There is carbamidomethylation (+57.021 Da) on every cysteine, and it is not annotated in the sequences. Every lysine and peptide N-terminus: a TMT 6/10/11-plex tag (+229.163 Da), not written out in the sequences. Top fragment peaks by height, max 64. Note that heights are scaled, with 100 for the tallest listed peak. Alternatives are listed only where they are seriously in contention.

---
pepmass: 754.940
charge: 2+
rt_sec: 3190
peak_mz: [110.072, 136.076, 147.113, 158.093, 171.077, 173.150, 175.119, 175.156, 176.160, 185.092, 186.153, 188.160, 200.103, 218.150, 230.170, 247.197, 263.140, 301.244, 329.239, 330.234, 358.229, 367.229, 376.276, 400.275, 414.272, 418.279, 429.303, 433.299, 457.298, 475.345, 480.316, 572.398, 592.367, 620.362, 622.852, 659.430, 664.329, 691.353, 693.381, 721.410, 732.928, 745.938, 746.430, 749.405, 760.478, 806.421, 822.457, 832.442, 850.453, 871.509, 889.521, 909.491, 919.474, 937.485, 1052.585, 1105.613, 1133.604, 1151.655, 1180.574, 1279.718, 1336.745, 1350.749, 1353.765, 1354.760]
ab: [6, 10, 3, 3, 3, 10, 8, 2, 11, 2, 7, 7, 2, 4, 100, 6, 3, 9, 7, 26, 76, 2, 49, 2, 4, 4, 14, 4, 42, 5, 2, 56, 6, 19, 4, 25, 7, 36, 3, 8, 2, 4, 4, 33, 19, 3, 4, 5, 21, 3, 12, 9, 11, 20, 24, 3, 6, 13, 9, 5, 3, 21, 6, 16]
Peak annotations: y1 = 376.276 | y2 = 475.345 | y3 = 572.398 | y4 = 659.430 | y5 = 760.478 | y6 = 889.521 | y7 = 1052.585 | y8 = 1151.655 | b1 = 358.229 | b2 = 457.298 | b3 = 620.362 | b4 = 749.405 | b5 = 850.453 | b6 = 937.485 | b8 = 1133.604 | y6-18 = 871.509 | b5-18 = 832.442 | b6-18 = 919.474 | a1 = 330.234 | a2 = 429.303 | a3 = 592.367 | a4 = 721.410 | a5 = 822.457 | a6 = 909.491 | a8 = 1105.613 | p-18^2+ = 745.938 | p-17^2+ = 746.430 | int(SP) = 185.092 | int(VY) = 263.140 | immonium Y = 136.076 | tag ion = 230.170
Peptide call: QVYETSPVK - 99%
Modified residues: only the fixed ones
Formula: C63[13C]8H115N13[15N]2O20
Theoretical neutral mass: 1507.8652 Da
Share of listed intensity explained: 74%
Protein: Large ribosomal subunit protein eL20 (RpL18A, P41093)
Protein's organism: Drosophila melanogaster
Observed mass: 1507.865 Da

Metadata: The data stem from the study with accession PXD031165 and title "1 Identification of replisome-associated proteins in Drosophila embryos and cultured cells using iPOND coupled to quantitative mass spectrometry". Source organism: Drosophila melanogaster. Experimental condition: extract: iPOND streptavidin pull-down of EdU-labelled nascent chromatin; multiplexed conditions: EdU pulse and thymidine chase replicates. Digestion protease: trypsin. Fragmented using HCD.